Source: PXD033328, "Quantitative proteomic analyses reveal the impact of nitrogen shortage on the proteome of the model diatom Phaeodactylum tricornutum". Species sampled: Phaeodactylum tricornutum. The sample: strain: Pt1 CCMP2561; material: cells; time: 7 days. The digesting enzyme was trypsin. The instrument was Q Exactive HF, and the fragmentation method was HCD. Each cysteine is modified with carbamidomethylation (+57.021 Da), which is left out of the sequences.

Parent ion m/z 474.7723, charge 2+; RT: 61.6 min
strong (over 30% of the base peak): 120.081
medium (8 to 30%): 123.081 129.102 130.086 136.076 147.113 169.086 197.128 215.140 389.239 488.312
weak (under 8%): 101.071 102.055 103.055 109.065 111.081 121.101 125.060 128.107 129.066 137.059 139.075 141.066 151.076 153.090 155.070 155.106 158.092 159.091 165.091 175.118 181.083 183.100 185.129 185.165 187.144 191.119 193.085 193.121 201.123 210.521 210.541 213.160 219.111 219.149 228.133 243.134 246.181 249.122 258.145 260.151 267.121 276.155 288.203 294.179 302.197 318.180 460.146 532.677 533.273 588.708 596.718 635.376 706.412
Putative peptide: ELAFVLEK, probability 0.99
Calculated mass: 947.5328 Da
Precursor mass error: -2.9 ppm
Bond coverage: 6 of 7
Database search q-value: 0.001
From protein: RRM domain-containing protein (PHATRDRAFT_42754, B7FPE9)
Protein positions: 456-463
Taxon: Phaeodactylum tricornutum
Observed mass: 947.530 Da
Order not fixed by the main ion series: E1-L2
Peaks accounted for: a1 (102.055), imm. F (120.081), y1-18 (129.102), y1-17 (130.086), y1 (147.113), int LA (185.129), int VL-28 (185.165), int AF-28 (191.119), int VL (213.160), a2 (215.140), int AF (219.111), b2 (243.134), y2-18 (258.145), y2 (276.155), int AFV (318.180), y3 (389.239), y4 (488.312), y5 (635.376), y6 (706.412)